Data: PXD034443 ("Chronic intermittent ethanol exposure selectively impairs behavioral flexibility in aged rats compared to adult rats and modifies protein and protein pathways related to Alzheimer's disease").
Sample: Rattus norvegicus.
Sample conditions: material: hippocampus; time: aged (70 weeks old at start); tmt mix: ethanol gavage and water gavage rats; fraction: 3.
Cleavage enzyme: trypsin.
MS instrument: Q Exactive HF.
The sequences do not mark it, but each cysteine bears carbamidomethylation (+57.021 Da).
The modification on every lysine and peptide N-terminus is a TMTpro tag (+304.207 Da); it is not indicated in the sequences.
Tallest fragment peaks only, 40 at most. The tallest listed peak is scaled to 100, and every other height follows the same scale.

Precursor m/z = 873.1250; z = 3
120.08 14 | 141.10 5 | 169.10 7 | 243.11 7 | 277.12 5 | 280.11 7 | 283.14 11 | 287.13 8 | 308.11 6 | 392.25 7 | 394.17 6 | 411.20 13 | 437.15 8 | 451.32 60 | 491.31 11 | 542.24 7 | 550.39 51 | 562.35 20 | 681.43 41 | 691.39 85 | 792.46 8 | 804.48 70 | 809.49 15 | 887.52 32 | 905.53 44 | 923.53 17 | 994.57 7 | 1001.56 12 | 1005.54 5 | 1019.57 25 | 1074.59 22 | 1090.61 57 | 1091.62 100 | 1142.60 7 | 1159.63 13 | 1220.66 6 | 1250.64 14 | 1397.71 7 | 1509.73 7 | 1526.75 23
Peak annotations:
120.08  immonium F
141.10  int(PA-28)
169.10  int(PA)
243.11  int(NQ)
277.12  int(FE)
280.11  int(CF-28)
283.14  int(PAN)
287.13  int(TNA)
308.11  int(CF)
392.25  b1
411.20  int(PANQ)
437.15  int(CFE)
451.32  y1
491.31  b2
542.24  int(PANQM)
550.39  y2
562.35  b3
681.43  y3
691.39  b4
792.46  y4-17
804.48  b5
809.49  y4
887.52  b6-18
905.53  b6
923.53  y5
994.57  y6
1001.56  b7-18
1019.57  b7
1074.59  y7-17
1090.61  b8
1091.62  y7
1220.66  y8
1250.64  b9
1397.71  b10
1509.73  b11-17
1526.75  b11
Candidate sequences: {"SVAEITNACFEPANQMVK": "near certain, 99%"}
Precursor mass error: -0.2 ppm; Matched intensity: 96%; Cleavages seen: 17 of 17